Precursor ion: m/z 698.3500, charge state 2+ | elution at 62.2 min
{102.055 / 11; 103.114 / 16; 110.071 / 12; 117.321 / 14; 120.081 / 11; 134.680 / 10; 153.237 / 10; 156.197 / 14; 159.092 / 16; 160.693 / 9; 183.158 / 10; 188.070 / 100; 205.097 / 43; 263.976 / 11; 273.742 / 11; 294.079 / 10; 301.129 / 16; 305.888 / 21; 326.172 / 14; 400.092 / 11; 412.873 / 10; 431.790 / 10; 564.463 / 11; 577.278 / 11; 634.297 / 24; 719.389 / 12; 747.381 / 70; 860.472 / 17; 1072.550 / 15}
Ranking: {"HYYIGIIETTW": "99%"}
Protein match: Ceruloplasmin (CP, P00450) | Position in protein: 23-33 | Termini: one end was not made by the enzyme
Labelled peaks: 205.097 = y1; 301.129 = b2; 577.278 = b4; 634.297 = b5; 747.381 = b6; 860.472 = b7; 1072.550 = b9-H2O; 719.389 = a6; 102.055 = immonium E; 110.071 = immonium H; 159.092 = immonium W

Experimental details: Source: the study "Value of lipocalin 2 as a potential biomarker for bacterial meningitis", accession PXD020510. Sample: Homo sapiens. The sample: material: cerebrospinal fluid. Proteins were proteolysed with trypsin. Instrument for these spectra: Q Exactive HF.